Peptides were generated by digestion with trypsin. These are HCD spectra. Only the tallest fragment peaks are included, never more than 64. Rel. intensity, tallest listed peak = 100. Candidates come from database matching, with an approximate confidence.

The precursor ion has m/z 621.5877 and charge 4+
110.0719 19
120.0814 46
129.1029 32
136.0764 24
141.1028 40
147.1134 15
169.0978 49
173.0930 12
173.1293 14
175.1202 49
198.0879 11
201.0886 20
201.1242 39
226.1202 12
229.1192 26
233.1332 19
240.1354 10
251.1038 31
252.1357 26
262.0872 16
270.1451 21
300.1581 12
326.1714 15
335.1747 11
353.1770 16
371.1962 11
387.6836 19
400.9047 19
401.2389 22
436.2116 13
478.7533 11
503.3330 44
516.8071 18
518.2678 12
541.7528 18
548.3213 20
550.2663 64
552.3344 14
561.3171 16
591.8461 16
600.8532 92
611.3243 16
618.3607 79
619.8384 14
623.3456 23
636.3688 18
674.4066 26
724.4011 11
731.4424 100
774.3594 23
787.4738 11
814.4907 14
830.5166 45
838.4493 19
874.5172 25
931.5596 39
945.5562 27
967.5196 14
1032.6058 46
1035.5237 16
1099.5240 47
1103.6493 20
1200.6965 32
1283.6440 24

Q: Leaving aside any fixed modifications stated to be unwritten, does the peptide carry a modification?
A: Yes. To be listed: oxidation on M1.

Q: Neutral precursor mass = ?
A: With 1.00728 as the proton mass, (m/z − 1.00728) × 4 = 2482.322 Da.

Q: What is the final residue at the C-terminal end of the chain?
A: Arginine, i.e. R.

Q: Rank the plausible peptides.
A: M(ox)NNLREPLDIAPATTVLDSLKR (confidence 99%)

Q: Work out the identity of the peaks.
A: {"141.10": "int. AP-CO", "169.10": "int. AP", "173.09": "int. AT", "173.13": "int. TV-CO", "175.12": "y1+", "198.09": "b2-CH4SO+", "201.12": "int. TV", "229.12": "int. LD", "240.14": "int. APA", "252.14": "int. PAT-H2O", "262.09": "b2+", "270.15": "int. PAT", "300.16": "int. DIA", "326.17": "int. PLD", "371.20": "int. PATT", "387.68": "b6++", "400.90": "y11+++", "401.24": "y11+++ iso1", "436.21": "b7++", "503.33": "y4+", "516.81": "y9++", "541.75": "b9-NH3++", "550.27": "b9++", "552.33": "y10++", "591.85": "y11-H2O++", "600.85": "y11++", "618.36": "y5+", "636.37": "y12++", "731.44": "y6+", "774.36": "b6+", "830.52": "y7+", "931.56": "y8+", "1032.61": "y9+", "1035.52": "b9-CH4SO+", "1099.52": "b9+", "1103.65": "y10+", "1200.70": "y11+", "1283.64": "b11+"}

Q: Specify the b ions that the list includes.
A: b2, b6, b7, b9 and b11.

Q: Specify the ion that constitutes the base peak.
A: Identity of m/z 731.4424: y6+ - the last 6 residues (LDSLKR), charge 1+.